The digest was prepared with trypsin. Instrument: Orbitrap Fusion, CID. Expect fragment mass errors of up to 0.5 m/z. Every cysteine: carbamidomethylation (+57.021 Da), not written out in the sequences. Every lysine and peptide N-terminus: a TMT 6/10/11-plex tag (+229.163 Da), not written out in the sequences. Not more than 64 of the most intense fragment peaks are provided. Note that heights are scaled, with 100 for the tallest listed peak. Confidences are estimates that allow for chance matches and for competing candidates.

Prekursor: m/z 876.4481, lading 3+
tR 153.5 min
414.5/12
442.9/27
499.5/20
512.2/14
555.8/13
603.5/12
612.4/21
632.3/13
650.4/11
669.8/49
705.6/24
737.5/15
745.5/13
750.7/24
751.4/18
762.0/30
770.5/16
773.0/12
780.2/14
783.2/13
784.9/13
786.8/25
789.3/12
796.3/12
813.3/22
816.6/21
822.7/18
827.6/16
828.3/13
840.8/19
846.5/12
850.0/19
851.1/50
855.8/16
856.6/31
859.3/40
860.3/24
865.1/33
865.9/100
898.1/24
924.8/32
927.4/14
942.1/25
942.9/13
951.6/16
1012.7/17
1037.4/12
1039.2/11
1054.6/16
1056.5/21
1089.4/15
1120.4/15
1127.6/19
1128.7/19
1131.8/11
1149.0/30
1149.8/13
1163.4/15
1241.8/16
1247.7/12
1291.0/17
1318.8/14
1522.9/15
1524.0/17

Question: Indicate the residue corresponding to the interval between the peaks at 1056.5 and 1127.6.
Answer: Gap of 71.1 observed, consistent with residue mass 71.0 for alanine (A).

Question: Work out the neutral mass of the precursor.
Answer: Mass (neutral) 2626.322 Da, computed as (m/z − 1.00728) × 3.

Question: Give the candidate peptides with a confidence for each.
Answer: FPESHGLLLNYAEFMQAFQR, probability 99%

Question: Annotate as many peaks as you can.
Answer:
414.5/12 b5++
442.9/27 b6++
499.5/20 b7++
512.2/14 ?
555.8/13 b8++
603.5/12 b3+
612.4/21 b9++
632.3/13 y5-NH3+
650.4/11 ?
669.8/49 b10++
705.6/24 ?
737.5/15 ?
745.5/13 ?
750.7/24 ?
751.4/18 b11++ or y19+++
762.0/30 ?
770.5/16 ?
773.0/12 ?
780.2/14 y6+
783.2/13 ?
784.9/13 ?
786.8/25 b12++
789.3/12 ?
796.3/12 ?
813.3/22 ?
816.6/21 ?
822.7/18 ?
827.6/16 b5+
828.3/13 ?
840.8/19 ?
846.5/12 ?
850.0/19 ?
851.1/50 b13++
855.8/16 ?
856.6/31 ?
859.3/40 ?
860.3/24 ?
865.1/33 ?
865.9/100 ?
898.1/24 ?
924.8/32 b14++
927.4/14 y7+
942.1/25 ?
942.9/13 ?
951.6/16 ?
1012.7/17 ?
1037.4/12 ?
1039.2/11 ?
1054.6/16 ?
1056.5/21 y8+
1089.4/15 b17++
1120.4/15 ?
1127.6/19 y9+
1128.7/19 ?
1131.8/11 ?
1149.0/30 ?
1149.8/13 ?
1163.4/15 b18++
1241.8/16 ?
1247.7/12 ?
1291.0/17 ?
1318.8/14 ?
1522.9/15 ?
1524.0/17 ?

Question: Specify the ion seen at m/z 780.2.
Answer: The ion at m/z 780.2 is y6+, corresponding to the last 6 residues (MQAFQR), charge 1+.

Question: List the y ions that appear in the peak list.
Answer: y6, y7, y8 and y9.

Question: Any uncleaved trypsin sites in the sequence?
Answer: The peptide contains none.